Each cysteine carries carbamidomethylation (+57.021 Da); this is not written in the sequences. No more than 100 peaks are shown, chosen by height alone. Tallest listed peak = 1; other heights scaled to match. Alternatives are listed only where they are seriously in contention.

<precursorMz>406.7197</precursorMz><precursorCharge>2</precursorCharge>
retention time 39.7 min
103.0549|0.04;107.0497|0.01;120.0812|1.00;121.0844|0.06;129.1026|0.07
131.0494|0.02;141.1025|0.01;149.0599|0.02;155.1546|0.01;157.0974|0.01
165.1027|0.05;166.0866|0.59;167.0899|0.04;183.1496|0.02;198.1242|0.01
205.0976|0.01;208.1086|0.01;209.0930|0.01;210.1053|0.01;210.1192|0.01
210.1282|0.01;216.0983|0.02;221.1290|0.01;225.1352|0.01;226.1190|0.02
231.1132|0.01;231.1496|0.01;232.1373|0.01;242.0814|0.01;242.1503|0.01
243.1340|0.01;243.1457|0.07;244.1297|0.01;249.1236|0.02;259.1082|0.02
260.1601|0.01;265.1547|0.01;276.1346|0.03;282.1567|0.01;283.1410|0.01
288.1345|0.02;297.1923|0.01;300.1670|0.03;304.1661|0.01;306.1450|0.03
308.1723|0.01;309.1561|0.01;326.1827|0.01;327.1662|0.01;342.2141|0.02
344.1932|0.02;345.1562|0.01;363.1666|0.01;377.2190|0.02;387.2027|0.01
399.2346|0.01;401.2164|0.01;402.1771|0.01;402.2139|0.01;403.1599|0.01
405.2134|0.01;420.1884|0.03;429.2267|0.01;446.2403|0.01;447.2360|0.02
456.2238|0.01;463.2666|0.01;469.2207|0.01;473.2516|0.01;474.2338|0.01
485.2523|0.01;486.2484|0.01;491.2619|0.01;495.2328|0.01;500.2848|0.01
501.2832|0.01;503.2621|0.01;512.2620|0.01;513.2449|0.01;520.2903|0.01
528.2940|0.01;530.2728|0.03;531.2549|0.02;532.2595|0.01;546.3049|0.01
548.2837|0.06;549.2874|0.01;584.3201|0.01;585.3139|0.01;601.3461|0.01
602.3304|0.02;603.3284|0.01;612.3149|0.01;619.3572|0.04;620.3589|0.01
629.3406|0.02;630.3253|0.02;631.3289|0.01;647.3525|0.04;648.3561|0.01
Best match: KNTFGVF (very high)
Calculated mass: 811.4228 Da; Backbone bonds with an ion: 5 of 6; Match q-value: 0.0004; Order not fixed by the main ion series: K1-N2
Identified fragments:
120.0812: imm. F
121.0844: imm. F iso1
129.1026: internal-GV-CO
157.0974: internal-GV
166.0866: y1+
167.0899: y1+ iso1
205.0976: internal-FG
216.0983: internal-NT
221.1290: internal-TF-CO
225.1352: b2-H2O+
226.1190: b2-NH3+
231.1132: internal-TF-H2O
243.1457: b2+
249.1236: internal-TF
265.1547: y2+
288.1345: internal-TFG-H2O
304.1661: y3-H2O+
306.1450: internal-TFG
326.1827: b3-H2O+
327.1662: b3-NH3+
344.1932: b3+
345.1562: internal-NTF-H2O
363.1666: internal-NTF
405.2134: internal-TFGV
420.1884: internal-NTFG
463.2666: a4+
473.2516: b4-H2O+
474.2338: b4-NH3+
491.2619: b4+
520.2903: a5+
530.2728: b5-H2O+
531.2549: b5-NH3+
532.2595: b5-NH3+ iso1
548.2837: b5+
549.2874: b5+ iso1
619.3572: a6+
620.3589: a6+ iso1
629.3406: b6-H2O+
630.3253: b6-NH3+
631.3289: b6-NH3+ iso1
647.3525: b6+
648.3561: b6+ iso1

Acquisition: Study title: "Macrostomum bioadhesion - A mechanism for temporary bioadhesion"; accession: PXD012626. Organism of origin: Macrostomum lignano. Sample details: strain: DV1; material: tail tissue; extract: deglycosylated. Cleaved with Lys-N. Instrument: Q Exactive, HCD.